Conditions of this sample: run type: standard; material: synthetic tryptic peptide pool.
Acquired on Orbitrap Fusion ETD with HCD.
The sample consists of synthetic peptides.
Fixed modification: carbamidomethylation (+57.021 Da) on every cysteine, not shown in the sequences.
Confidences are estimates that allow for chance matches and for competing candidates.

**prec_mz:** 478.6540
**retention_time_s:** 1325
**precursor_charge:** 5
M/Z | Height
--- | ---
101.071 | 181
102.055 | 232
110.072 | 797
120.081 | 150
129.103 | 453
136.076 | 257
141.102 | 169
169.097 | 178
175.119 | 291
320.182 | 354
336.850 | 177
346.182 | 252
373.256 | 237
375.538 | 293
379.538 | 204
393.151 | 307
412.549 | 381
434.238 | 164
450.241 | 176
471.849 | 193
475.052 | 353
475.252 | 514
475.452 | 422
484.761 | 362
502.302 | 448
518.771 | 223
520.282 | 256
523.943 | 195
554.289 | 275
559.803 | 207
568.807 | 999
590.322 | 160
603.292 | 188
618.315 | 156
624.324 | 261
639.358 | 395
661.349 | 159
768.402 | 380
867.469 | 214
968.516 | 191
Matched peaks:
175.119 → y1
373.256 → y3
502.302 → y4
639.358 → y5
320.182 → y5++
768.402 → y6
867.469 → y7
434.238 → y7++
968.516 → y8
484.761 → y8++
520.282 → y9++
568.807 → y10++
379.538 → y10+++
523.943 → y14+++
590.322 → y16+++
559.803 → y10-H2O++
624.324 → y11-NH3++
393.151 → b4-H2O
603.292 → b6-H2O
450.241 → b9-H2O++
518.771 → b10-H2O++
554.289 → b11-H2O++
618.315 → b12-H2O++
102.055 → a1
475.052 → precursor-H2O^5
475.252 → precursor-NH3^5
141.102 → AP-CO internal
169.097 → AP internal
101.071 → imm. Q
110.072 → imm. H
475.452 → precursor-NH3^5 M+1
First choice: EGHSPLKAPHAQPATVEHEVVR
Confidence: very high
Runners-up: nothing close
Modifications: none
Elemental formula: C104H165N33O32
Theoretical neutral mass: 2388.2298 Da
Matched intensity: 80%
Bond coverage: 11 of 21
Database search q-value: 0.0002
Measured neutral mass: 2388.234 Da
Order taken from the database: E1-L6, K7-A8, P9-Q12